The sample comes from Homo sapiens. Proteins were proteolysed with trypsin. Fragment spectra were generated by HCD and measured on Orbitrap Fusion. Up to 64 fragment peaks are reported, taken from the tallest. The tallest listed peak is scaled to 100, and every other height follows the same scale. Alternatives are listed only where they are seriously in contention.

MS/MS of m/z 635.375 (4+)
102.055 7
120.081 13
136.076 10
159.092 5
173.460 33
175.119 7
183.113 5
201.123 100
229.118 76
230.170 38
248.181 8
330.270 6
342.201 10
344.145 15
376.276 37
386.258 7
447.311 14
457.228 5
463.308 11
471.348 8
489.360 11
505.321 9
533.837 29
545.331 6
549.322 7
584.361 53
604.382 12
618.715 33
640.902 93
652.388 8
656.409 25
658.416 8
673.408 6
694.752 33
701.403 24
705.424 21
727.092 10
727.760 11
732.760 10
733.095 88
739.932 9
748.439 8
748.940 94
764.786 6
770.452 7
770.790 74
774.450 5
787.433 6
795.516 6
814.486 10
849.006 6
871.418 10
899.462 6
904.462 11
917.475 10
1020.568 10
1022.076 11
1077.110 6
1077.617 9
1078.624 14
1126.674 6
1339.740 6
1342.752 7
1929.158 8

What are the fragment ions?
376.276 [y1] | 505.321 [y2] | 652.388 [y3] | 533.837 [y5²⁺] | 584.361 [y6²⁺] | 640.902 [y7²⁺] | 705.424 [y8²⁺] | 748.940 [y9²⁺] | 618.715 [y10³⁺] | 656.409 [y11³⁺] | 694.752 [y12³⁺] | 733.095 [y13³⁺] | 770.790 [y14³⁺] | 229.118 [b2] | 342.201 [b3] | 457.228 [b4] | 739.932 [y9-H2O²⁺] | 201.123 [a2] | 344.145 [internal LDD] | 471.348 [internal LK(tmt)] | 673.408 [internal DLK(tmt)S] | 701.403 [internal DDLK(tmt)] | 102.055 [imm E] | 120.081 [imm F] | 230.170 [intact tag]

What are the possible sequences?
1) DLLDDLK(tmt)SELTGK(tmt)FEK(tmt): secure

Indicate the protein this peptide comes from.
Annexin A5 (ANXA5, P08758), residues 64 to 79.

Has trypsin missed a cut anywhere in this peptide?
2 altogether: after K7 and K13.

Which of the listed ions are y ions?
y1, y2, y3, y5, y6, y7, y8, y9, y10, y11, y12, y13 and y14.

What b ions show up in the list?
b2, b3 and b4.